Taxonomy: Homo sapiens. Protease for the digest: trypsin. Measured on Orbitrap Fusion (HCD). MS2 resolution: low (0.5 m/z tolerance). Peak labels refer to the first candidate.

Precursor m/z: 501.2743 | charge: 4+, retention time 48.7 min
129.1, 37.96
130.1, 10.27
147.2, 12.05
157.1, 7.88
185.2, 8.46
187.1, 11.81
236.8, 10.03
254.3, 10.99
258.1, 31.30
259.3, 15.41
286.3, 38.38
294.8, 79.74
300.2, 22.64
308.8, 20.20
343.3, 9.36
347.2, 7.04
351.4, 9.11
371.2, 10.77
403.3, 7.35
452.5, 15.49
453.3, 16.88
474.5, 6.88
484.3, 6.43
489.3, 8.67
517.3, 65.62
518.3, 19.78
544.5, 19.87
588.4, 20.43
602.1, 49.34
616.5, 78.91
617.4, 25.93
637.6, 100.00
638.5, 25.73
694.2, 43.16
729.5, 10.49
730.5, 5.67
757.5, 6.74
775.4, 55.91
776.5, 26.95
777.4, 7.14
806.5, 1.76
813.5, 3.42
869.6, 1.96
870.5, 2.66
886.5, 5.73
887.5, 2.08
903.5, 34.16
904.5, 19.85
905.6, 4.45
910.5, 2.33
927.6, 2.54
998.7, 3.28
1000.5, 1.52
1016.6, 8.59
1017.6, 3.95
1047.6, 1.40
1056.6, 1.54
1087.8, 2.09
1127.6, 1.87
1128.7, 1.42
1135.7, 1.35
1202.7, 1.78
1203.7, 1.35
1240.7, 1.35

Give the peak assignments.
- 147.2: y1
- 347.2: y3
- 775.4: y7
- 903.5: y8
- 452.5: y8^2
- 1016.6: y9
- 1087.8: y10
- 544.5: y10^2
- 1202.7: y11
- 602.1: y11^2
- 637.6: y12^2
- 694.2: y13^2
- 403.3: b3
- 517.3: b4
- 616.5: b5
- 308.8: b5^2
- 729.5: b6
- 258.1: y2-H2O
- 757.5: y7-H2O
- 886.5: y8-NH3
- 998.7: y9-H2O
- 489.3: a4
- 588.4: a5
- 518.3: b4+i
- 617.4: b5+i
- 730.5: b6+i
- 776.5: y7+i
- 904.5: y8+i
- 1017.6: y9+i
- 1203.7: y11+i

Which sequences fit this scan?
VRM[Oxidation]NVLADALKSINNAEK, 99%

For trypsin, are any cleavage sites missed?
Cleavage did not occur after R2 and K11; the total is 2.